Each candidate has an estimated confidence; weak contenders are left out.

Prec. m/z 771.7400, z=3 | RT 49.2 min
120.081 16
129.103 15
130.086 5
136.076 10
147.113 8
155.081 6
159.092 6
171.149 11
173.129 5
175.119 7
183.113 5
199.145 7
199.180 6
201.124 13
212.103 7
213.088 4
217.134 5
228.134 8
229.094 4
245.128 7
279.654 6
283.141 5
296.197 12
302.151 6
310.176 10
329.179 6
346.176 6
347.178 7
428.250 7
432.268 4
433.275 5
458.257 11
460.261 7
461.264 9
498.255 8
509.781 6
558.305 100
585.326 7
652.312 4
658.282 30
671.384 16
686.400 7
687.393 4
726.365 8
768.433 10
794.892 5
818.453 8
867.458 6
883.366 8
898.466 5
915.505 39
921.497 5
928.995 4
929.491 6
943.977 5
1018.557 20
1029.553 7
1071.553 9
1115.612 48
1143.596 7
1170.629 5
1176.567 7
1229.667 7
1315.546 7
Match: KVVEEPNAFGVNNPFLPQASR
Confidence: 99%
PTMs: none
Chemical formula: C104H161N29O31
Calculated mass: 2312.1913 Da
Precursor error: +3.0 ppm
Share of listed intensity explained: 38%
Protein's organism: Homo sapiens
Order taken from the database: K1-E5, P6-A8, F9-G10, P17-S20
Interpreted peaks: 120.081 (immonium F), 175.119 (y1), 245.128 (y2-NH3), 279.654 (y5^2+), 283.141 (internal-PNA), 458.257 (y8^2+), 558.305 (y5), 585.326 (b5), 671.384 (y6), 818.453 (y7), 867.458 (b8), 915.505 (y8), 1029.553 (y9), 1071.553 (b10), 1143.596 (y10)

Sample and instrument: The sample under study is from Homo sapiens. Peptide fragmentation: HCD.